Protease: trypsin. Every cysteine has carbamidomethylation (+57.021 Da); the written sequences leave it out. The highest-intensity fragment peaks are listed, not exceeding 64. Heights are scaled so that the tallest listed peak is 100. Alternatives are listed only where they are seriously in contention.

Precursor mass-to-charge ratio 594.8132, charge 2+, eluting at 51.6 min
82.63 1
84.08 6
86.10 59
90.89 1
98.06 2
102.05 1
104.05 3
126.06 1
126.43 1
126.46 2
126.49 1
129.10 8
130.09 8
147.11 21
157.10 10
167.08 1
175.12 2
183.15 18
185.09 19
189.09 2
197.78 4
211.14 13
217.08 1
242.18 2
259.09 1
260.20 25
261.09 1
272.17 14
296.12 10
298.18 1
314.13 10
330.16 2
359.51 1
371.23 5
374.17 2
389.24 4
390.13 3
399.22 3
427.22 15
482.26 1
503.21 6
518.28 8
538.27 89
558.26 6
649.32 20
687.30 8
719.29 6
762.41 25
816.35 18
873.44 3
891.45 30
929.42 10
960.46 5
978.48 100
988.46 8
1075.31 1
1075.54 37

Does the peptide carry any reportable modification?
Nope.

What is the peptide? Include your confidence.
* IPSELMEEIK, probability 0.99

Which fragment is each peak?
84.08  imm(K-17)
86.10  imm(L/I)
102.05  imm(E)
104.05  imm(M)
129.10  y(1)-18
130.09  y(1)-17
147.11  y(1)
157.10  internal PS-28
167.08  internal PS-18
183.15  a(2)
185.09  internal PS
189.09  internal SE-28
211.14  b(2)
217.08  internal SE
242.18  y(2)-18
259.09  internal EE
260.20  y(2)
261.09  internal ME
296.12  internal PSE-18
298.18  b(3)
314.13  internal PSE
330.16  internal SEL
371.23  y(3)-18
374.17  internal ELM
389.24  y(3)
390.13  internal MEE
399.22  a(4)
427.22  b(4)
503.21  internal ELME
518.28  y(4)
538.27  y(9)^2+
558.26  internal PSELM
649.32  y(5)
687.30  internal PSELME
762.41  y(6)
873.44  y(7)-18
891.45  y(7)
978.48  y(8)
1075.54  y(9)

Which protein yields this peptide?
Uncharacterized protein (SMACR_12071, A0A8S8ZY69), residues 686 to 695.

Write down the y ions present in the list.
y1, y2, y3, y4, y5, y6, y7, y8 and y9.